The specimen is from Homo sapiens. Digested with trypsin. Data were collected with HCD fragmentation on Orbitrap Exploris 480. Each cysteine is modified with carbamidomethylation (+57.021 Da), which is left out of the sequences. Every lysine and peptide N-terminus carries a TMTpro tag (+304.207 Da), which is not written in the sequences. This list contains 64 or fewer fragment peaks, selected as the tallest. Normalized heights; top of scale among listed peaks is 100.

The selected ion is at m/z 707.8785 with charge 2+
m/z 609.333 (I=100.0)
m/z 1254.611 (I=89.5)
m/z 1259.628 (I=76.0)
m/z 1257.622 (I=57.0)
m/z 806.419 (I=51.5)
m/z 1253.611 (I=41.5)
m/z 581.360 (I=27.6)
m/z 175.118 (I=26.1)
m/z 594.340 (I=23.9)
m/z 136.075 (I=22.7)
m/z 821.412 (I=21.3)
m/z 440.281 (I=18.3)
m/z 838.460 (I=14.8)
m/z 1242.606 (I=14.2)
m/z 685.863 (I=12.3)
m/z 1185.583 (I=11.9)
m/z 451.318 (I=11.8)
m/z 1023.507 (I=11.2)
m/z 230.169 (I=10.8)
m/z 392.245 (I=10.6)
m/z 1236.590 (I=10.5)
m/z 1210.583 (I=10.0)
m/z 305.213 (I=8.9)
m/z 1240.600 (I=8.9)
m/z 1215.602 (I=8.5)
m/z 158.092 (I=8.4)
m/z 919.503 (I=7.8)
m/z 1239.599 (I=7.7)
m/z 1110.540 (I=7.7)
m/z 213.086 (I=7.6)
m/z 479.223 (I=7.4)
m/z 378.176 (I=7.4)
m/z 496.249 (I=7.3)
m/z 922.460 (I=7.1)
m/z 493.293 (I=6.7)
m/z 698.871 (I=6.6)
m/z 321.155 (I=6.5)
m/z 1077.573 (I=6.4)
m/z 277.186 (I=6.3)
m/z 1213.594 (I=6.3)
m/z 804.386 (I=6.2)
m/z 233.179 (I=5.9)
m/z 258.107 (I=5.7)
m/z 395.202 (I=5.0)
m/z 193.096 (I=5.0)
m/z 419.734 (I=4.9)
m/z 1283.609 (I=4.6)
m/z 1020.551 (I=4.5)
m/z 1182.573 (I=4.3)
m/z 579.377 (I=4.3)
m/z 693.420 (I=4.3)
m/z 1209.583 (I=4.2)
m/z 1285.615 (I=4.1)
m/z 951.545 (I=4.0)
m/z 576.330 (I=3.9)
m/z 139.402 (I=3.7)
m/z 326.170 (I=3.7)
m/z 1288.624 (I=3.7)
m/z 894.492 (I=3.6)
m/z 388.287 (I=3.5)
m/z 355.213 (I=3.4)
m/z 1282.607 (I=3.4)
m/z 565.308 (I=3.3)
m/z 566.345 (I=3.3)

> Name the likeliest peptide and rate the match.
STTPDITGYR
Conf.: very high

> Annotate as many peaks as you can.
y1+ (175.118); y3+ (395.202); y4+ (496.249); y5+ (609.333); y7+ (821.412); y8+ (922.460); y9+ (1023.507); b1+ (392.245); b2+ (493.293); b3+ (594.340); b5+ (806.419); b6+ (919.503); b7+ (1020.551); b8+ (1077.573); y1-NH3+ (158.092); y2-NH3+ (321.155); y3-NH3+ (378.176); y4-NH3+ (479.223); y7-NH3+ (804.386); b3-H2O+ (576.330); a3+ (566.345); prec-H2O++ (698.871); int. PDI (326.170); imm Y (136.075); tag ion (305.213)

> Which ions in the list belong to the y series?
y1, y3, y4, y5, y7, y8 and y9.